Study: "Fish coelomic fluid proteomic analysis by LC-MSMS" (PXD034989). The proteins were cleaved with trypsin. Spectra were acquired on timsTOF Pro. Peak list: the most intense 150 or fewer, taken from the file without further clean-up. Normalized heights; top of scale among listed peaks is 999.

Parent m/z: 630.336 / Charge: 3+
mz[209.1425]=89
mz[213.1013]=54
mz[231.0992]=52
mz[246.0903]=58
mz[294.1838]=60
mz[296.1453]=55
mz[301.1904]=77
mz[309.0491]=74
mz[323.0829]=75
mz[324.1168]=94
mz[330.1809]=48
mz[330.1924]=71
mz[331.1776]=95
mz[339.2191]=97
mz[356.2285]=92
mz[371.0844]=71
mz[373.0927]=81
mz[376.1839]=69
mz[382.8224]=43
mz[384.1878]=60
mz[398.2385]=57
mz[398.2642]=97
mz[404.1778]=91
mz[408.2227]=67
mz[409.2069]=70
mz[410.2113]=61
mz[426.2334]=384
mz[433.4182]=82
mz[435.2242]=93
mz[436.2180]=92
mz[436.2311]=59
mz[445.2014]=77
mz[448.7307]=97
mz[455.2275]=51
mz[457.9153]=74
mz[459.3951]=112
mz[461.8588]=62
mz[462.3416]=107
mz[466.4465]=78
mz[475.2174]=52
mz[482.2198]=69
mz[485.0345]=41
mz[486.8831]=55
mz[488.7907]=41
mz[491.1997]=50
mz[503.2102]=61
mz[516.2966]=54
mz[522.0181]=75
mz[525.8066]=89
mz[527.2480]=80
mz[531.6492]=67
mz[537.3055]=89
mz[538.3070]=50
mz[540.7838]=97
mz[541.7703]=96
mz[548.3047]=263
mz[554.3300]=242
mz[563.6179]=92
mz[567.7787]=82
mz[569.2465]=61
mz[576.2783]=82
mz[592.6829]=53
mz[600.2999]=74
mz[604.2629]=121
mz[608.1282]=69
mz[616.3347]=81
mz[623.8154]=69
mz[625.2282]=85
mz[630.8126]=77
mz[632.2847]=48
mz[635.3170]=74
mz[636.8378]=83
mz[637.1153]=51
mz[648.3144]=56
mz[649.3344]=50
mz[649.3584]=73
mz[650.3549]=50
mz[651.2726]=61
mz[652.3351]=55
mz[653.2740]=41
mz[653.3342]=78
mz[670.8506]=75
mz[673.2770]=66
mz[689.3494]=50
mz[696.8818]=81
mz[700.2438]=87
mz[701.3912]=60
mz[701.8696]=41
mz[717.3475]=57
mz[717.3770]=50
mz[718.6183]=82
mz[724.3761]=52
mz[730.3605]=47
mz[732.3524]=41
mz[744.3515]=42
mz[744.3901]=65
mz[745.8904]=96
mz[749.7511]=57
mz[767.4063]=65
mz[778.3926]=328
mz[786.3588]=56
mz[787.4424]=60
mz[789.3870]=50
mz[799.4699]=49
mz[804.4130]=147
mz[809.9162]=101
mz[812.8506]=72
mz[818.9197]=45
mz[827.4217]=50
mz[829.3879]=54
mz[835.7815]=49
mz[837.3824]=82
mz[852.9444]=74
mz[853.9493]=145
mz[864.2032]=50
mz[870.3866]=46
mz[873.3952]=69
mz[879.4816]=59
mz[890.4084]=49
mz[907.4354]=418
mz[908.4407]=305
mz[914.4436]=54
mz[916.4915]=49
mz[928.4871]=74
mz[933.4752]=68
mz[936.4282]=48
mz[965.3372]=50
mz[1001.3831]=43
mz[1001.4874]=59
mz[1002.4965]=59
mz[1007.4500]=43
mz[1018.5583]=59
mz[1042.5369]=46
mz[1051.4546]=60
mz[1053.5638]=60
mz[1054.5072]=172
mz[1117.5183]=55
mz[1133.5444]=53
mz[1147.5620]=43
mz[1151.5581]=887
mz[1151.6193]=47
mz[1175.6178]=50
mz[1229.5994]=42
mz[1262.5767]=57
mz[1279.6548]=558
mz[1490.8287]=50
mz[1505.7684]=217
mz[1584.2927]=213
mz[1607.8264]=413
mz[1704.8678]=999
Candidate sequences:
* ALPTNLKPFEETLSSNK (prob. 99%)
Mods: none | Elemental formula: C84H137N21O28 | Intensity explained: 42% | Bonds covered: 11 of 16 | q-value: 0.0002 | From protein: Glutathione S-transferase (LOC115205084, A0A673WJ78) | Position in protein: 121-137 | Observed mass: 1887.986 Da | Order not shown by the fragments: A1-L2, T4-N5, S14-K17
Assigned peaks:
1704.8678,y15
1151.5581,y10
1279.6548,y11
907.4354,y8
1607.8264,y14
426.2334,LPTN internal
778.3926,y7
908.4407,y8 iso1
548.3047,y5
554.3300,PTNLK internal
1054.5072,y9
804.4130,y14++
604.2629,PFEET internal
435.2242,y4
356.2285,NLK internal
576.2783,y10++
696.8818,y12++
852.9444,y15++
649.3584,y6
503.2102,PFEE internal
436.2311,y4 iso1
717.3475,PFEETL internal
1133.5444,y10-H2O
890.4084,y8-NH3
330.1809,y3-H2O